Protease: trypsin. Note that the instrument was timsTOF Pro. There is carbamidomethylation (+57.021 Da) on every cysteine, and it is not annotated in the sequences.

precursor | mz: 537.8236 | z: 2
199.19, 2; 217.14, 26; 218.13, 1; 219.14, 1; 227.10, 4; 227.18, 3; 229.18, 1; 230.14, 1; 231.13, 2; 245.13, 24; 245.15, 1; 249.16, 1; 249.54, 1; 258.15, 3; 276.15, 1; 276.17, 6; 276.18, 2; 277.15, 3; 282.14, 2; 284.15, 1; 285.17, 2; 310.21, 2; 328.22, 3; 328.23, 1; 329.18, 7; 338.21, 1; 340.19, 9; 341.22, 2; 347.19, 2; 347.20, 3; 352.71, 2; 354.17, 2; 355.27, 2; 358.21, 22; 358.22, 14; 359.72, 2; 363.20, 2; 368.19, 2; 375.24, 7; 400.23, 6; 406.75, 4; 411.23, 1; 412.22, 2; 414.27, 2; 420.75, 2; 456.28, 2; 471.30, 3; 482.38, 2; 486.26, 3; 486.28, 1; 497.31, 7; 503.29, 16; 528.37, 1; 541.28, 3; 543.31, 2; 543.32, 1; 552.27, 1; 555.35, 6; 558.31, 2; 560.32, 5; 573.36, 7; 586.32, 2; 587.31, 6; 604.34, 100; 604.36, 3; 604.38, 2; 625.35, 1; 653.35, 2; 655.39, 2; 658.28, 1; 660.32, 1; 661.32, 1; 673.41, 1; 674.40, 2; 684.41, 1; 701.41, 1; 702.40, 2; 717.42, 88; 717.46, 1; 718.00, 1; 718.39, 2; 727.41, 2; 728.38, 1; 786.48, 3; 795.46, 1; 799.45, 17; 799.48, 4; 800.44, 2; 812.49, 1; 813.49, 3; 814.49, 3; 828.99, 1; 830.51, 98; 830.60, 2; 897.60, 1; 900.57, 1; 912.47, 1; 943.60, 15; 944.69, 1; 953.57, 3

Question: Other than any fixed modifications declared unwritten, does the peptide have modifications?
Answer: Nope.

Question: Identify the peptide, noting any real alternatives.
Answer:
  MLLITQVTR (confidence 99%)

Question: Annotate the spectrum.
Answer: y2 276.17, y3 375.24, y4 503.29, y5 604.34, y6 717.42, y7 830.51, y8 943.60, b2 245.13, b3 358.22, b4 471.30, b7 799.48, y3-NH3 358.21, y4-NH3 486.26, y5-H2O 586.32, y5-NH3 587.31, y7-H2O 812.49, y7-NH3 813.49, y7-H2O^2 406.75, int LL 227.18, int LIT-H2O 310.21, int LIT 328.22, int TQV 329.18, int LITQ 456.28

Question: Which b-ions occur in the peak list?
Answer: b2, b3, b4 and b7.

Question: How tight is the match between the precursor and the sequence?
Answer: That is an error of +5.5 ppm, since the calculated m/z is 537.8206.